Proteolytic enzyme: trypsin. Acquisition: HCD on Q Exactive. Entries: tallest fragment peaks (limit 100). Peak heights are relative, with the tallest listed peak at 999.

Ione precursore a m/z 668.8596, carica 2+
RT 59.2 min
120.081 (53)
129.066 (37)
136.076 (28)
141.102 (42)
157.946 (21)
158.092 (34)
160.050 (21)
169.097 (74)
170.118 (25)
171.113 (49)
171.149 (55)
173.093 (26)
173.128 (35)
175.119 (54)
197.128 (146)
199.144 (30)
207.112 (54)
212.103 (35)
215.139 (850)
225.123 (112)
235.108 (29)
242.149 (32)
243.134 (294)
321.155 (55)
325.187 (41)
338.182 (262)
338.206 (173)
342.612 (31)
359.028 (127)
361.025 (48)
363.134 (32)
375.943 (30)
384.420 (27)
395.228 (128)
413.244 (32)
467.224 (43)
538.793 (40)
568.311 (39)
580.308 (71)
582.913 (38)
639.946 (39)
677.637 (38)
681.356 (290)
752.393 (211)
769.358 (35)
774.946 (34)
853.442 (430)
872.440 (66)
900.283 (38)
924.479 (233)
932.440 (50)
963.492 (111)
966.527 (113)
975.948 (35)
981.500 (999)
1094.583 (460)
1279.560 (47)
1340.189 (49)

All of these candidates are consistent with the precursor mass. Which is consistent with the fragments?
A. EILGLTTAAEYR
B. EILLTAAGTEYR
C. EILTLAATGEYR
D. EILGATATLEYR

D, which is EILGATATLEYR.

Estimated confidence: firm, 99%
Ions assigned: y1 175.12, y2 338.18, y3 467.22, y4 580.31, y5 681.36, y6 752.39, y7 853.44, y8 924.48, y9 981.50, y10 1094.58, b2 243.13, b4 413.24, y1-17 158.09, y2-17 321.16, y9-18 963.49, y10-18^2 538.79, b2-18 225.12, b3-18 338.21, b4-18 395.23, a2 215.14, internal GA 129.07, internal LG 171.11, internal AT 173.09, internal LGA 242.15, Imm-Y 136.08